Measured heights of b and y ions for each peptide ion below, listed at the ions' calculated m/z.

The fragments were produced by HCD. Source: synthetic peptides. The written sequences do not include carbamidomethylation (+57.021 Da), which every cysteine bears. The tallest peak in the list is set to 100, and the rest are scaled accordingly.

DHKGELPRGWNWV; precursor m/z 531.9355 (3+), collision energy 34
118.086=38 <y1>
253.093=100 <b2>
304.166=10 <y2>
340.672=6 <b6 2+>
381.188=13 <b3>
438.210=3 <b4>
467.249=2 <b8 2+>
495.759=2 <b9 2+>
567.252=6 <b5>
588.799=23 <b10 2+>
645.821=60 <b11 2+>
680.336=5 <b6>
738.860=6 <b12 2+>

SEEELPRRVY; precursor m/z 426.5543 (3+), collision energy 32
182.081=3 <y1>
217.082=10 <b2>
345.706=8 <y5 2+>
402.248=20 <y6 2+>
437.251=2 <y3>
466.769=23 <y7 2+>
531.291=100 <y8 2+>
595.812=33 <y9 2+>

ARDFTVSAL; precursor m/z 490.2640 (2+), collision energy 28
132.102=84 <y1>
203.139=58 <y2>
228.146=2 <b2>
290.171=17 <y3>
296.148=2 <b5 2+>
343.172=5 <b3>
345.682=2 <b6 2+>
389.198=9 <b7 2+>
424.717=5 <b8 2+>
490.241=7 <b4>
591.289=38 <b5>
690.357=79 <b6>
777.389=92 <b7>
848.426=100 <b8>

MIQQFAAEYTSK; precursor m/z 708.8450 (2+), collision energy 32
147.113=18 <y1>
234.145=40 <y2>
245.132=57 <b2>
335.193=53 <y3>
373.190=51 <b3>
458.724=5 <y8 2+>
498.256=67 <y4>
501.249=16 <b4>
586.783=3 <y10 2+>
627.298=46 <y5>
648.317=10 <b5>
698.336=82 <y6>
719.354=2 <b6>
769.373=100 <y7>
790.392=1 <b7>
916.441=97 <y8>
1044.500=48 <y9>
1172.558=35 <y10>
1285.642=3 <y11>